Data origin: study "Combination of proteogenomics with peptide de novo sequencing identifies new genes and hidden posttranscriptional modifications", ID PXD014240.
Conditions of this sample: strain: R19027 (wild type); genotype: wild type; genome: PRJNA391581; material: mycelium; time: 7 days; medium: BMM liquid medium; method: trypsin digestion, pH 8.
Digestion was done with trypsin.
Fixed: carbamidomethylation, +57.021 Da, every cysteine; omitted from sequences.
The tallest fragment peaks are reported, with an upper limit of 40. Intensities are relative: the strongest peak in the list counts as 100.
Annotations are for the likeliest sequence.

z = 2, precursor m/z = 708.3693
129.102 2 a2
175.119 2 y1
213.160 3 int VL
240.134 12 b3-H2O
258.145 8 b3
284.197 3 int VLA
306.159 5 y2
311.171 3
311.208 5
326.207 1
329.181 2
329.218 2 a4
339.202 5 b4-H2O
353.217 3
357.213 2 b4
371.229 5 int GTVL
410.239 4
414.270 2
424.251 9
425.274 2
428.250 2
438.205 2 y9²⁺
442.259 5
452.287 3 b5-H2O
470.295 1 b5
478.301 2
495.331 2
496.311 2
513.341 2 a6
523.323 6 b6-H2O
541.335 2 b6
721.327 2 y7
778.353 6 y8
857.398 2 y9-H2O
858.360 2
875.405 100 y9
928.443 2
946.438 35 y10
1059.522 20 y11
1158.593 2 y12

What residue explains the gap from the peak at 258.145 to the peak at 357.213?
Between the peaks lies a gap of 99.068, matching valine (V), for which the residue mass is 99.068.

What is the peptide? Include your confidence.
VGTVLAPGGGATEMR [0.99]

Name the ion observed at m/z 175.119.
You are looking at y1 at m/z 175.119, which corresponds to the last residue (R), charge 1+.

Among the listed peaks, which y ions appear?
y1, y2, y7, y8, y9, y10, y11 and y12.

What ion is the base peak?
At m/z 875.405 the ion is y9, which denotes the last 9 residues (PGGGATEMR), charge 1+.